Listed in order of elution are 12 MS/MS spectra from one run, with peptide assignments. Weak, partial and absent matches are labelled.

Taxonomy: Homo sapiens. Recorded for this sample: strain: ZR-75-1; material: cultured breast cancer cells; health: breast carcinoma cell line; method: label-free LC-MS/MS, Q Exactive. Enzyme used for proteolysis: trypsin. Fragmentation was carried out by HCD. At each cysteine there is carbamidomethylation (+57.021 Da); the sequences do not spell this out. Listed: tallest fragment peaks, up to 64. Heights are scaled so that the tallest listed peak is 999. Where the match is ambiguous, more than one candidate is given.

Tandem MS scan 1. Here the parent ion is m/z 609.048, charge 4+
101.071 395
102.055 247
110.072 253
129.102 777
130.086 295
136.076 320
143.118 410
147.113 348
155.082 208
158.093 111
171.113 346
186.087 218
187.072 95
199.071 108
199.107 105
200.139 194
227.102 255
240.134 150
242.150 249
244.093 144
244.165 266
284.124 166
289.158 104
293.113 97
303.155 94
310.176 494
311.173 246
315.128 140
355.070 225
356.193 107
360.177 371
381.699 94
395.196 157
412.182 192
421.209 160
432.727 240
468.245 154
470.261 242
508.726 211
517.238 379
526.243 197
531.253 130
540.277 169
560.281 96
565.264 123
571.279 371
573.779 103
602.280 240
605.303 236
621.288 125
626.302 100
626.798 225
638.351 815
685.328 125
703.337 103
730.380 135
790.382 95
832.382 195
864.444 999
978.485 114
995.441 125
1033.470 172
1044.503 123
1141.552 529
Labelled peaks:
| m/z | ion |
|---|---|
| 147.11 | y(1) +K |
| 310.18 | y(2) +Y |
| 602.28 | y(4) +YE |
| 730.38 | y(5) +K |
| 1044.50 | y(8) +GEQ |
| 1141.55 | y(9) +P |
| 571.28 | y(9)++ |
| 526.24 | b(9)++ |
| 129.10 | y(1)-H2O |
| 130.09 | y(1)-NH3 |
| 421.21 | y(3)-H2O |
| 626.30 | y(10)-H2O++ |
| 626.80 | y(10)-NH3++ |
| 468.25 | b(4)-H2O |
| 605.30 | b(5)-H2O |
| 303.16 | b(5)-H2O++ |
| 360.18 | b(6)-H2O++ |
| 790.38 | b(7)-H2O |
| 1033.47 | b(9)-H2O |
| 517.24 | b(9)-H2O++ |
| 573.78 | b(10)-H2O++ |
| 102.06 | a(1) |
| 284.12 | internal PGE |
| 315.13 | internal NAE |
| 356.19 | internal NIQ |
| 412.18 | internal QPGE |
| 540.28 | internal PGEQK |
| 703.34 | internal PGEQKY |
| 101.07 | Imm-Q |
| 110.07 | Imm-H |
| 136.08 | Imm-Y |
Leading candidate: EDKIHNAENIQPGEQKYEYK (0.90)
Organism: Homo sapiens

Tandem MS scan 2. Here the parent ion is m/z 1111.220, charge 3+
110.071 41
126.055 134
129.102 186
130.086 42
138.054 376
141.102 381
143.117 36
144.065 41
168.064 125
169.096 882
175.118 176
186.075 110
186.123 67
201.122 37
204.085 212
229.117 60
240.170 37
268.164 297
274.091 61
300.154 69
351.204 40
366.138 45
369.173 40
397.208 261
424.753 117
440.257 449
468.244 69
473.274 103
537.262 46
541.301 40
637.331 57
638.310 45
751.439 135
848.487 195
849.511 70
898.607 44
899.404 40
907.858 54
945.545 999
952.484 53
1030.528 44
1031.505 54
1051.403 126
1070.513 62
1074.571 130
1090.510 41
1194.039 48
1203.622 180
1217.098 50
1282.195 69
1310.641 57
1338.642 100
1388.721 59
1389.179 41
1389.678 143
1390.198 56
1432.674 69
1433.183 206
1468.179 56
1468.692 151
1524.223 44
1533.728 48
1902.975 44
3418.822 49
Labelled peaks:
| m/z | ion |
|---|---|
| 175.12 | y(1) +R |
| 440.26 | y(4) +PPA |
| 541.30 | y(5) +T |
| 751.44 | y(7) +PL |
| 848.49 | y(8) +P |
| 424.75 | y(8)++ |
| 945.55 | y(9) +P |
| 473.27 | y(9)++ |
| 1074.57 | y(10) +E |
| 1203.62 | y(11) +E |
| 1388.72 | y(13) +GK |
| 1902.98 | y(18) |
| 1217.10 | y(23)++ |
| 1338.64 | y(26)++ +GGE |
| 1389.18 | y(27)++ +T |
| 1432.67 | y(28)++ +S |
| 1468.18 | y(29)++ +A |
| 169.10 | b(2) +PA |
| 268.16 | b(3) +V |
| 397.21 | b(4) +E |
| 468.24 | b(5) +A |
| 899.40 | b(10) |
| 1194.04 | b(24)++ |
| 1524.22 | y(30)-NH3++ |
| 537.26 | b(6)-H2O |
| 638.31 | b(7)-H2O |
| 141.10 | a(2) |
| 240.17 | a(3) |
| 186.12 | internal GK |
| 201.12 | internal VE-CO |
| 229.12 | internal VE |
| 300.15 | internal AVE |
| 1433.18 | y(28)++ iso1 |
| 1468.69 | y(29)++ iso1 |
Leading candidate: PAVEASTGGEATQETGKEEAGKEEPPPLTPPAR (0.90)
Organism: Homo sapiens

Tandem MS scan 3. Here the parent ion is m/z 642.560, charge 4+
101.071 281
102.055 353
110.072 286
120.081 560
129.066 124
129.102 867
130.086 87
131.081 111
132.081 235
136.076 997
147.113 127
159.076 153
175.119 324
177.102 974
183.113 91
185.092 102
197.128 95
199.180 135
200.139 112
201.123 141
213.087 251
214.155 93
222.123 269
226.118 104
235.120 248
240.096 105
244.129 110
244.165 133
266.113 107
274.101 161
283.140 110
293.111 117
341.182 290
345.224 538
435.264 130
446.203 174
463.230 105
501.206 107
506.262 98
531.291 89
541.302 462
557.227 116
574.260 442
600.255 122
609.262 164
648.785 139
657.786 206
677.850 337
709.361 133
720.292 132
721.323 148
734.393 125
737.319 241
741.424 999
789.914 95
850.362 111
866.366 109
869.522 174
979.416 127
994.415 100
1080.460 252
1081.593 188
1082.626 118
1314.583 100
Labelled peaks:
| m/z | ion |
|---|---|
| 175.12 | y(1) +R |
| 345.22 | y(3) +GI |
| 531.29 | y(5) +AD |
| 741.42 | y(7) +PL |
| 869.52 | y(8) +K |
| 435.26 | y(8)++ |
| 1081.59 | y(10) +PD |
| 541.30 | y(10)++ |
| 677.85 | y(13)++ +SAD |
| 734.39 | y(14)++ +I |
| 789.91 | y(15)-NH3++ |
| 274.10 | internal SAD |
| 341.18 | internal PDK |
| 101.07 | Imm-Q |
| 102.06 | Imm-E |
| 136.08 | Imm-Y |
Leading candidate: [+42.0106]-M[+15.9949]QAYQYEQISADPDKPLADGIR (0.90)
Organism: Homo sapiens

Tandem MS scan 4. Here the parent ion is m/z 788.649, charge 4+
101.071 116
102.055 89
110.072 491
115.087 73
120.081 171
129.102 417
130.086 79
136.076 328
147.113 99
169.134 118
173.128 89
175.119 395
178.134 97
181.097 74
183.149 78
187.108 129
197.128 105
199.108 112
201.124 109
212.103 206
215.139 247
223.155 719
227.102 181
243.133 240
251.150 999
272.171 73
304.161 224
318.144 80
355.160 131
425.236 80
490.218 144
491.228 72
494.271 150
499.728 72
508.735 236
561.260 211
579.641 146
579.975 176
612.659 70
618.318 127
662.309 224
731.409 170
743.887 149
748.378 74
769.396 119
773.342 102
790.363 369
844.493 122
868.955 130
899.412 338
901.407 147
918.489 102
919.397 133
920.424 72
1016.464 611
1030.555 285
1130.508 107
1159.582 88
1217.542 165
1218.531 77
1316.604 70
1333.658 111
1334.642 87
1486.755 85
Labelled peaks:
| m/z | ion |
|---|---|
| 175.12 | y(1) +R |
| 304.16 | y(2) +E |
| 490.22 | y(4) +GE |
| 561.26 | y(5) +A |
| 662.31 | y(6) +T |
| 790.36 | y(7) +Q |
| 919.40 | y(8) +E |
| 1016.46 | y(9) +P |
| 508.74 | y(9)++ |
| 1130.51 | y(10) +N |
| 1217.54 | y(11) +S |
| 1316.60 | y(12) +V |
| 251.15 | b(2) +HL |
| 868.96 | b(15)++ |
| 579.64 | b(15)+++ |
| 918.49 | b(16)++ +V |
| 612.66 | b(16)+++ |
| 773.34 | y(7)-NH3 |
| 901.41 | y(8)-H2O |
| 499.73 | y(9)-H2O++ |
| 223.16 | a(2) |
| 169.13 | internal PV-CO |
| 187.11 | internal VS |
| 197.13 | internal PV |
| 199.11 | internal PE-CO |
| 212.10 | internal PN |
| 227.10 | internal PE |
| 355.16 | internal PEQ |
| 425.24 | internal PVLD |
| 101.07 | Imm-Q |
| 102.06 | Imm-E |
| 110.07 | Imm-H |
| 579.98 | b(15)+++ iso1 |
Leading candidate: HLPNLQTHKENPVLDVVSNPEQTAGEER (0.90)
Organism: Homo sapiens

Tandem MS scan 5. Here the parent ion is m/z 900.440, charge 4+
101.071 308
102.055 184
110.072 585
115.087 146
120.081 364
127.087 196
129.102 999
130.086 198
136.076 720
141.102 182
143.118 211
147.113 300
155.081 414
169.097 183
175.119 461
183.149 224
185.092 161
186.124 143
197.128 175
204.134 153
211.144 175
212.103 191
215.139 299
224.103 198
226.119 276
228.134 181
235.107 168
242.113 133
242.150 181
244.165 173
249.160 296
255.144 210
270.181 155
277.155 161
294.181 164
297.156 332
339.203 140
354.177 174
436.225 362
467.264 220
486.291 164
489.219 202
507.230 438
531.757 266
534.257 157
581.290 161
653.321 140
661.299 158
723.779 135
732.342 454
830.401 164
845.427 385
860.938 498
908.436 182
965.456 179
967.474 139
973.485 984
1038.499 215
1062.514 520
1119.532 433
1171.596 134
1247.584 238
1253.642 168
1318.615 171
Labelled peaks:
| m/z | ion |
|---|---|
| 147.11 | y(1) +K |
| 581.29 | y(5) |
| 908.44 | y(8) +PTE |
| 965.46 | y(9) +G |
| 1062.51 | y(10) +P |
| 531.76 | y(10)++ |
| 1119.53 | y(11) +G |
| 1247.58 | y(13) +GA |
| 1318.62 | y(14) +A |
| 507.23 | b(6) |
| 661.30 | b(8) +PG |
| 732.34 | b(9) +A |
| 845.43 | b(10) +L |
| 973.49 | b(11) +Q |
| 129.10 | y(1)-H2O |
| 130.09 | y(1)-NH3 |
| 489.22 | b(6)-H2O |
| 212.10 | internal GGP |
| 224.10 | internal GPS-H2O |
| 226.12 | internal APG |
| 228.13 | internal VAG |
| 242.11 | internal GPS |
| 242.15 | internal GAL |
| 297.16 | internal APGA |
| 339.20 | internal LQP |
| 467.26 | internal PGALQ |
| 101.07 | Imm-Q |
| 102.06 | Imm-E |
| 110.07 | Imm-H |
| 120.08 | Imm-F |
Leading candidate: HGGPSAPGALQPLTSGSAGPAQ[+0.9840]PGSVAGAGPGPTEGFTEK (0.70); or HGGPSAPGALQPLTSGSAGPAQPGSVAGAGPGPTEGFTEK selected as M+1 (0.20)
Organism: Homo sapiens

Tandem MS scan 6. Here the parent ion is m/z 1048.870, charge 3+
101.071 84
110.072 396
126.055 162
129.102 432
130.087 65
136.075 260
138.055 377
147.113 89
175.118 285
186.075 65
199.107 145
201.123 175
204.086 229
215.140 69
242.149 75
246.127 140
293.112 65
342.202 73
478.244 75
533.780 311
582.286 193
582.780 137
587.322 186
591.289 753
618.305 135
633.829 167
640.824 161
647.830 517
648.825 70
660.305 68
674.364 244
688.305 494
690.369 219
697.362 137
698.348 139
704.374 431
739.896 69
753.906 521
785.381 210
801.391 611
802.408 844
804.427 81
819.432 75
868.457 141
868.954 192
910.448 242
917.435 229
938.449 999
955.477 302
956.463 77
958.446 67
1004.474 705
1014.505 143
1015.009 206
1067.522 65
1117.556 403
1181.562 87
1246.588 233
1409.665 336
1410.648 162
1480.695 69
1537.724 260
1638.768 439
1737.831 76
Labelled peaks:
| m/z | ion |
|---|---|
| 175.12 | y(1) +R |
| 587.32 | y(7) |
| 674.36 | y(8) +S |
| 802.41 | y(9) +Q |
| 917.44 | y(10) +D |
| 1004.47 | y(11) +S |
| 1117.56 | y(12) +I |
| 1246.59 | y(13) +E |
| 1409.67 | y(14) +Y |
| 1480.70 | y(15) +A |
| 1537.72 | y(16) +G |
| 1638.77 | y(17) +T |
| 1737.83 | y(18) +V |
| 688.31 | b(5) |
| 801.39 | b(6) +I |
| 938.45 | b(7) +H |
| 533.78 | b(8)++ +K |
| 1181.56 | b(9) +D |
| 591.29 | b(9)++ |
| 647.83 | b(10)++ +L |
| 704.37 | b(11)++ +L |
| 753.91 | b(12)++ +V |
| 804.43 | b(13)++ +T |
| 868.46 | b(15)++ +GA |
| 1014.51 | b(17)++ +YE |
| 785.38 | y(9)-NH3 |
| 582.29 | b(9)-H2O++ |
| 582.78 | b(9)-NH3++ |
| 246.13 | a(2) |
| 910.45 | a(7) |
| 201.12 | internal VT |
| 293.11 | internal YE |
| 342.20 | internal DLL |
| 101.07 | Imm-Q |
| 110.07 | Imm-H |
| 136.08 | Imm-Y |
| 868.95 | b(15)++ iso1 |
| 1015.01 | b(17)++ iso1 |
Leading candidate: CLREEIHKDLLVTGAYEISDQSGGAGGLR (0.90)
Organism: Homo sapiens

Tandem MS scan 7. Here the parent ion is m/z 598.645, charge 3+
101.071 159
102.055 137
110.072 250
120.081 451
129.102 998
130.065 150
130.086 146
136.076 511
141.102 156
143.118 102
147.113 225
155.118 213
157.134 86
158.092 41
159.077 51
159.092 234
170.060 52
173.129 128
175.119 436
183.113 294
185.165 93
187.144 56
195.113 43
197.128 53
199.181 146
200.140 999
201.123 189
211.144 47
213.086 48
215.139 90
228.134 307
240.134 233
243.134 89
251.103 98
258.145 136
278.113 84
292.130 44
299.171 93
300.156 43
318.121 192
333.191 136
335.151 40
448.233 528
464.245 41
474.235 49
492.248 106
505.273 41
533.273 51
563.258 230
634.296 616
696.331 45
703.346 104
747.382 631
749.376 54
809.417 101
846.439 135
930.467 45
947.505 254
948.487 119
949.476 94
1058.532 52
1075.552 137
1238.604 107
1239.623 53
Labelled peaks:
| m/z | ion |
|---|---|
| 175.12 | y(1) +R |
| 335.15 | y(2) +C |
| 448.23 | y(3) +I |
| 563.26 | y(4) +D |
| 634.30 | y(5) +A |
| 747.38 | y(6) +I |
| 846.44 | y(7) +V |
| 947.51 | y(8) +T |
| 1075.55 | y(9) +Q |
| 1238.60 | y(10) +Y |
| 228.13 | b(2) +NL |
| 299.17 | b(3) +A |
| 948.49 | b(8) |
| 158.09 | y(1)-NH3 |
| 318.12 | y(2)-NH3 |
| 1058.53 | y(9)-NH3 |
| 930.47 | b(8)-H2O |
| 200.14 | a(2) |
| 173.13 | internal TV-CO |
| 183.11 | internal TV-H2O |
| 201.12 | internal TV |
| 240.13 | internal EK-H2O |
| 258.15 | internal EK |
| 292.13 | internal YQ |
| 300.16 | internal IAD |
| 492.25 | internal AEKY |
| 101.07 | Imm-Q |
| 102.06 | Imm-E |
| 136.08 | Imm-Y |
Leading candidate: NLAEKYQTVIADICR (0.99)
Organism: Homo sapiens

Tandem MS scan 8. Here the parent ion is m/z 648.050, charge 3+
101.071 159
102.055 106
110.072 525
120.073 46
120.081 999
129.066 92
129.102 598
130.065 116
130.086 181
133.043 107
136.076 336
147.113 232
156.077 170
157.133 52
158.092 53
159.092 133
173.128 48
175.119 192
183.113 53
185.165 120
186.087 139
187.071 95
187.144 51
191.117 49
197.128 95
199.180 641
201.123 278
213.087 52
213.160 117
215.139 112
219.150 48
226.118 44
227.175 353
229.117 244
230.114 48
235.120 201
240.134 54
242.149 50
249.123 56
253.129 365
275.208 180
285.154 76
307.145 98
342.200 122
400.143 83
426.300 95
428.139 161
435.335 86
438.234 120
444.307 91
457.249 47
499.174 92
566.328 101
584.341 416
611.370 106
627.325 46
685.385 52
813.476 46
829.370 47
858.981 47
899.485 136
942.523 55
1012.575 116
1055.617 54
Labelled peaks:
| m/z | ion |
|---|---|
| 147.11 | y(1) +K |
| 275.21 | y(2) +K |
| 584.34 | y(5) +PPD |
| 685.39 | y(6) +T |
| 813.48 | y(7) +K |
| 942.52 | y(8) +E |
| 1055.62 | y(9) +L |
| 227.18 | b(2) +IL |
| 129.10 | y(1)-H2O |
| 130.09 | y(1)-NH3 |
| 566.33 | y(5)-H2O |
| 199.18 | a(2) |
| 342.20 | internal LVE |
| 438.23 | internal PPDK |
| 102.06 | Imm-E |
| 120.08 | Imm-F |
Leading candidate: ILVELATFLEKTPPDKK (0.99)
Organism: Homo sapiens

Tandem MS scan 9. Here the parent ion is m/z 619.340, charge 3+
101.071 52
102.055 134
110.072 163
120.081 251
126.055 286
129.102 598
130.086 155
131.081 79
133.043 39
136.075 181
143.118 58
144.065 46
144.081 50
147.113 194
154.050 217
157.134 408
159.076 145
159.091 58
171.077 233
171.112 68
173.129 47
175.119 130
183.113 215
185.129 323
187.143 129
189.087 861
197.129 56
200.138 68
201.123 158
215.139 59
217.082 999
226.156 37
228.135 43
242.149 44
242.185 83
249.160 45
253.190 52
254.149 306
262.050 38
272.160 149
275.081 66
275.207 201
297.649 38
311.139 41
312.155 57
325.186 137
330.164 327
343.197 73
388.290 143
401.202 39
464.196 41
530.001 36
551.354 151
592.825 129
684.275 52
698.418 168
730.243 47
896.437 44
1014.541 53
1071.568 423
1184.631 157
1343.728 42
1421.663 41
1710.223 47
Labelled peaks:
| m/z | ion |
|---|---|
| 147.11 | y(1) +K |
| 275.21 | y(2) +K |
| 388.29 | y(3) +L |
| 551.35 | y(4) +Y |
| 698.42 | y(5) +F |
| 1014.54 | y(8) +GCV |
| 1071.57 | y(9) +G |
| 1184.63 | y(10) +L |
| 592.83 | y(10)++ |
| 217.08 | b(2) +SE |
| 330.16 | b(3) +L |
| 401.20 | b(4) +A |
| 129.10 | y(1)-H2O |
| 130.09 | y(1)-NH3 |
| 312.16 | b(3)-H2O |
| 189.09 | a(2) |
| 131.08 | internal SA-CO |
| 143.12 | internal LG-CO |
| 157.13 | internal LA-CO |
| 159.08 | internal SA |
| 171.11 | internal LG |
| 173.13 | internal LS-CO |
| 183.11 | internal LS-H2O |
| 185.13 | internal LA |
| 201.12 | internal LS |
| 228.14 | internal LGG |
| 242.15 | internal ALG |
| 242.19 | internal LK |
| 254.15 | internal ALS-H2O |
| 272.16 | internal ALS |
| 275.08 | internal GGC |
| 311.14 | internal FY |
| 343.20 | internal ALSA |
| 464.20 | internal GCVF |
| 102.06 | Imm-E |
| 120.08 | Imm-F |
| 133.04 | Imm-C(cam) |
| 136.08 | Imm-Y |
Leading candidate: SELALSALGGCVFYLKK (0.99)
Organism: Homo sapiens

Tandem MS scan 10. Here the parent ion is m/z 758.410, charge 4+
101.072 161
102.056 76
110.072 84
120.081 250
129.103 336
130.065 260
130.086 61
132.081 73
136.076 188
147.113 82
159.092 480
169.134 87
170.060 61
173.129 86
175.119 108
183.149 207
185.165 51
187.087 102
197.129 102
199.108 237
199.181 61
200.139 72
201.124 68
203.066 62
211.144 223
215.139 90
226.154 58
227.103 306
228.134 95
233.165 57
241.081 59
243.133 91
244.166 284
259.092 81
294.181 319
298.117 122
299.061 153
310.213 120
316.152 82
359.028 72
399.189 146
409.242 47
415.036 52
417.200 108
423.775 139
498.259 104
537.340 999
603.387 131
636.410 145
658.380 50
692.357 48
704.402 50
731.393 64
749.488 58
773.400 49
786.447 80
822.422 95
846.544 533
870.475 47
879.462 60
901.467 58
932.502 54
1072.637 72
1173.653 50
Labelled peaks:
| m/z | ion |
|---|---|
| 147.11 | y(1) +K |
| 244.17 | y(2) +P |
| 537.34 | y(5) +PPV |
| 636.41 | y(6) +V |
| 749.49 | y(7) +L |
| 846.54 | y(8) +P |
| 423.78 | y(8)++ |
| 1072.64 | y(10) +PE |
| 203.07 | b(2) +SD |
| 316.15 | b(3) +L |
| 417.20 | b(4) +T |
| 773.40 | b(7) +VKE |
| 822.42 | b(14)++ |
| 129.10 | y(1)-H2O |
| 130.09 | y(1)-NH3 |
| 226.15 | y(2)-H2O |
| 870.48 | y(15)-H2O++ |
| 399.19 | b(4)-H2O |
| 498.26 | b(5)-H2O |
| 169.13 | internal VP-CO |
| 173.13 | internal TV-CO |
| 183.15 | internal PL-CO |
| 197.13 | internal VP |
| 199.11 | internal PE-CO |
| 201.12 | internal TV |
| 211.14 | internal PL |
| 215.14 | internal LT |
| 227.10 | internal PE |
| 241.08 | internal EE-H2O |
| 243.13 | internal EL |
| 259.09 | internal EE |
| 294.18 | internal VPP |
| 310.21 | internal PLV |
| 603.39 | internal PLVPPV |
| 101.07 | Imm-Q |
| 102.06 | Imm-E |
| 159.09 | Imm-W |
Leading candidate: SDLTVKEKEELIEEWQPEPLVPPVPK selected as M+1 (0.90)
Organism: Homo sapiens

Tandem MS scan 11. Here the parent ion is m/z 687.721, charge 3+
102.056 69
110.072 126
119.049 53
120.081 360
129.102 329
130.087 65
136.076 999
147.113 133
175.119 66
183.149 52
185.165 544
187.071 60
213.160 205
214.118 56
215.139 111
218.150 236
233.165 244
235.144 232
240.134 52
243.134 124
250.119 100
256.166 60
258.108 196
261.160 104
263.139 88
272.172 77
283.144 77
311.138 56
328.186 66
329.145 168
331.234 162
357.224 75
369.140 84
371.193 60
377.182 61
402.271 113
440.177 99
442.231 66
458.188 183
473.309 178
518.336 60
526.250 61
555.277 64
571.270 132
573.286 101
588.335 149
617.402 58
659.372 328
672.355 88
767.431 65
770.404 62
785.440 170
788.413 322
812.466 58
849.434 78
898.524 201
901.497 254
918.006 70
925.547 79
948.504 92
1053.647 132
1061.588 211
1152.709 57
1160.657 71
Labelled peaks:
| m/z | ion |
|---|---|
| 147.11 | y(1) +K |
| 218.15 | y(2) +A |
| 331.23 | y(3) +I |
| 402.27 | y(4) +A |
| 473.31 | y(5) +A |
| 588.34 | y(6) +D |
| 659.37 | y(7) +A |
| 788.41 | y(8) +E |
| 901.50 | y(9) +L |
| 213.16 | b(2) +VL |
| 328.19 | b(3) +D |
| 672.36 | b(6) +SEK |
| 785.44 | b(7) +L |
| 898.52 | b(8) +L |
| 1061.59 | b(9) +Y |
| 1160.66 | b(10) +V |
| 129.10 | y(1)-H2O |
| 130.09 | y(1)-NH3 |
| 770.40 | y(8)-H2O |
| 526.25 | b(5)-H2O |
| 767.43 | b(7)-H2O |
| 185.17 | a(2) |
| 187.07 | internal AD |
| 215.14 | internal LE-CO |
| 235.14 | internal YV-CO |
| 243.13 | internal LE |
| 256.17 | internal AAI |
| 258.11 | internal ADA |
| 263.14 | internal YV |
| 329.15 | internal ADAA |
| 371.19 | internal DAAI |
| 518.34 | internal KLLY |
| 102.06 | Imm-E |
| 136.08 | Imm-Y |
Leading candidate: VLDSEKLLYVLEADAAIAK (0.99)
Organism: Homo sapiens

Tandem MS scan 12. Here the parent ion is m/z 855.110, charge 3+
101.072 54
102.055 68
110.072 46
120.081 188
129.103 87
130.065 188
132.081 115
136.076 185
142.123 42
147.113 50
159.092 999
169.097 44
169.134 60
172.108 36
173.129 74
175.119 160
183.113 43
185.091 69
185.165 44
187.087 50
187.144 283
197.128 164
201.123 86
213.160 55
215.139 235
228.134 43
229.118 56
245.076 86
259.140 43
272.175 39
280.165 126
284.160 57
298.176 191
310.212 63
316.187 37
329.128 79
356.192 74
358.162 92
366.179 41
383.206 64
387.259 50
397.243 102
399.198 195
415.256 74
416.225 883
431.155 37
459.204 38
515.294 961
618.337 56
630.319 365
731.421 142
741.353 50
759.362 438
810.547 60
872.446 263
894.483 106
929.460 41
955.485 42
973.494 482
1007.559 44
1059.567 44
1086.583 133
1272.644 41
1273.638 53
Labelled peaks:
| m/z | ion |
|---|---|
| 175.12 | y(1) +R |
| 416.23 | y(4) +PSG |
| 515.29 | y(5) +V |
| 630.32 | y(6) +D |
| 759.36 | y(7) +E |
| 872.45 | y(8) +L |
| 973.49 | y(9) +T |
| 1086.58 | y(10) +L |
| 215.14 | b(2) +LT |
| 316.19 | b(3) +T |
| 415.26 | b(4) +V |
| 399.20 | y(4)-NH3 |
| 741.35 | y(7)-H2O |
| 955.49 | y(9)-H2O |
| 197.13 | b(2)-H2O |
| 298.18 | b(3)-H2O |
| 397.24 | b(4)-H2O |
| 1273.64 | b(12)-NH3 |
| 187.14 | a(2) |
| 387.26 | a(4) |
| 173.13 | internal TV-CO |
| 183.11 | internal TV-H2O |
| 185.09 | internal PS |
| 185.17 | internal VL-CO |
| 201.12 | internal TV |
| 213.16 | internal VL |
| 228.13 | internal LN |
| 229.12 | internal LD |
| 245.08 | internal DE |
| 284.16 | internal VPS |
| 358.16 | internal LDE |
| 431.16 | internal DEW |
| 102.06 | Imm-E |
| 120.08 | Imm-F |
| 159.09 | Imm-W |
Leading candidate: LTTVLNSGFLDEWLTLEDVPSGR selected as M+1 (0.90)
Organism: Homo sapiens
Likely interfering peptide: HAQPALLYLVPACIGFPVLVALAK/3 at m/z 854.49, with y(1) 147.11, b(6) 618.34, b(7) 731.42, y(8) 810.55, b(8) 894.48